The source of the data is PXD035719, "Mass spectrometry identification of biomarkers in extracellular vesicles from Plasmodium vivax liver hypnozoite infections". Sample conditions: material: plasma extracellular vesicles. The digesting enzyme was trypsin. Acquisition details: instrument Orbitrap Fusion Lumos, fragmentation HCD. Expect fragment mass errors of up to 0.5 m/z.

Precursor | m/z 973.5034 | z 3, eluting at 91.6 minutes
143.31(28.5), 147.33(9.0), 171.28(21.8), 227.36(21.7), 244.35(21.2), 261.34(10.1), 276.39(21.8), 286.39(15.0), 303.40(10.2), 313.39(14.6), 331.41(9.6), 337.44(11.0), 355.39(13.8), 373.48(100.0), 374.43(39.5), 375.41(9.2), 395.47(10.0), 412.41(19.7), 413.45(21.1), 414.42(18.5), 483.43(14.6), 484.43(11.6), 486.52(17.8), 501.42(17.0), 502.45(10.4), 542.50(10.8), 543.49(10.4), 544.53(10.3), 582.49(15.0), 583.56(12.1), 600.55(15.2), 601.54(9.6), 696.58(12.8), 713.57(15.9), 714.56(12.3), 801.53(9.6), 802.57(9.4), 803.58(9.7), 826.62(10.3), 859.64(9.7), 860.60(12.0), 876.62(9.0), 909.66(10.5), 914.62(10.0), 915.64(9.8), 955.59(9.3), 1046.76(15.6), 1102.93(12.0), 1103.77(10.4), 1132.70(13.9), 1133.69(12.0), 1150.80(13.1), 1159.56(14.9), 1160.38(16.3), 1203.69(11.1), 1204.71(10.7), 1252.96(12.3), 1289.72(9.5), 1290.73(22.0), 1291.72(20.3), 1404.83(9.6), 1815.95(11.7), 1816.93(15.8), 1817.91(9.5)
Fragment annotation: 143.31 = a2 | 147.33 = y1 | 171.28 = b2 | 276.39 = y2 | 286.39 = b3 | 355.39 = y3-H2O | 373.48 = y3 | 483.43 = b5-H2O | 486.52 = y4 | 501.42 = b5 | 582.49 = b6-H2O | 600.55 = b6 | 696.58 = b7-NH3 or y6-H2O | 713.57 = b7 | 714.56 = y6 | 826.62 = b8 | 859.64 = y7-H2O | 1046.76 = y9-NH3 | 1132.70 = y10-H2O | 1133.69 = y10-H2O 13C | 1150.80 = y10 | 1160.38 = y21²⁺
Sequence: AVDQSVLLMKPDAELSASSVYN(+0.98)LLPEK (85%)
Modified residues: deamidation on N22
Monoisotopic mass: 2917.4994 Da
Share of listed intensity explained: 43%
Bonds covered: 12 of 26
Neutral mass: 2917.488 Da